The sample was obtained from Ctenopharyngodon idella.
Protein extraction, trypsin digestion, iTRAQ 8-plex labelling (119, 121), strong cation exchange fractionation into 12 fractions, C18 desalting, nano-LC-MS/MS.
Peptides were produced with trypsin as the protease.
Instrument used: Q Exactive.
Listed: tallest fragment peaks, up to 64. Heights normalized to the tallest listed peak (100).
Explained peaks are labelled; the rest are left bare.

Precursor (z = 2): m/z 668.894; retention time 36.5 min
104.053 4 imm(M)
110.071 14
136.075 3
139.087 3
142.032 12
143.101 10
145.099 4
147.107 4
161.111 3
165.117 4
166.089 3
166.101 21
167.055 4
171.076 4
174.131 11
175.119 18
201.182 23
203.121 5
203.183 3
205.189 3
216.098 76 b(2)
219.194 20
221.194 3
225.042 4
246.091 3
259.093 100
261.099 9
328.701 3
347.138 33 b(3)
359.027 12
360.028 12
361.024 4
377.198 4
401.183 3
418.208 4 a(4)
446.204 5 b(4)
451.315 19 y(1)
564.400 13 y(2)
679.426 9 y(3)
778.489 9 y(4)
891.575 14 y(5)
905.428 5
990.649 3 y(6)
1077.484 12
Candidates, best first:
  TNMVIVDIK[iTRAQ8plex], probability 99%
Modifications: an iTRAQ 8-plex tag on K9
Molecular formula: C52[13C]7H105N14[15N]O17S
Calculated mass: 1335.7739 Da
Explained intensity: 35%
Bond coverage: 7 of 8
Taxon: Ctenopharyngodon idella
Observed mass: 1335.773 Da